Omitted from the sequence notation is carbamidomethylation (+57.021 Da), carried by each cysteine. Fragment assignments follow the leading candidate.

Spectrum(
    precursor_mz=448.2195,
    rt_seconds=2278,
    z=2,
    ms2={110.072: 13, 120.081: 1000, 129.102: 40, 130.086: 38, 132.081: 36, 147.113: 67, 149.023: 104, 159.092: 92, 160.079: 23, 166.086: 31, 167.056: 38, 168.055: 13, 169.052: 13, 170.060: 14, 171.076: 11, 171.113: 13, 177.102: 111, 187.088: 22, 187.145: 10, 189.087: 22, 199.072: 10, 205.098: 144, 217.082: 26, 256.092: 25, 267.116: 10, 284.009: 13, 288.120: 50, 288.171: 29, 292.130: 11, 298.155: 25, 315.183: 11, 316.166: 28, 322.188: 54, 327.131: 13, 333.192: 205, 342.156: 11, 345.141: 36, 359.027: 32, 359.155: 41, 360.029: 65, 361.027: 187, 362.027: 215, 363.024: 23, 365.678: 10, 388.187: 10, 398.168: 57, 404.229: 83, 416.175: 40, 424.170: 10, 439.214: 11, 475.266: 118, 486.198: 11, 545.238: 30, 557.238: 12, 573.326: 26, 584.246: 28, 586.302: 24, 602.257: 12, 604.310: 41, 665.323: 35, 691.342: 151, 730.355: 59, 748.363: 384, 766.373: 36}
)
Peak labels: imm(F) 120.081; y7 748.363; y2 333.192; y6 691.342; b2 205.098; y4 475.266; a2 177.102; imm(W) 159.092; y3 404.229; y1 147.113; y7-18 730.355; SEA internal 288.120; SEAA internal 359.155; y5 604.310; y1-18 129.102; y1-17 130.086; GSEA internal 345.141; b6-18 545.238; y2-17 316.166; SE internal 217.082; y5-18 586.302; b2-18 187.088; SE-28 internal 189.087; b3 292.130; prec-18^2+ 439.214; y2-18 315.183; y7-18^2+ 365.678; SE-18 internal 199.072
Call: FGSEAAWK [99%]
PTMs: none
Elemental formula: C42H58N10O12
Calculated mass: 894.4236 Da
Matched intensity: 69%
Bond coverage: 7 of 7
Taxon: Homo sapiens

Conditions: The sample derives from Homo sapiens. Ions fragmented via HCD.